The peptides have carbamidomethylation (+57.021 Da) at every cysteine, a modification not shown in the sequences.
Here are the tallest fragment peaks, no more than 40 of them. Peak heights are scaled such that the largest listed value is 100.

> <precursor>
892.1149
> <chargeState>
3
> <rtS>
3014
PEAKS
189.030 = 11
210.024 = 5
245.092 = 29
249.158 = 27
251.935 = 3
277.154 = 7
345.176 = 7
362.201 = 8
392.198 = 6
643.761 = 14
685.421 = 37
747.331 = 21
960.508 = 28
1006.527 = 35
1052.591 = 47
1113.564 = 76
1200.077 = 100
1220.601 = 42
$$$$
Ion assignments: 362.201 (y3), 685.421 (y6), 1052.591 (y9), 1113.564 (y21(2+)), 277.154 (b2), 345.176 (y3-17), 747.331 (b8-18), 249.158 (a2)
Assignment: YLGDSGATVQDLGHHAGYFPLINTK 90%
PTMs: none | Theoretical neutral mass: 2673.3187 Da | Precursor mass error: +1.6 ppm | Backbone bonds with an ion: 5 of 24 | Precursor neutral mass: 2673.323 Da | Cleavage: one end was not made by the enzyme | Order not shown by the fragments: Y1-L2, G3-D4, S5-A16, G17-F19, P20-I22, N23-K25

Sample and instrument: The peptides result from digestion with trypsin. Run on Q Exactive.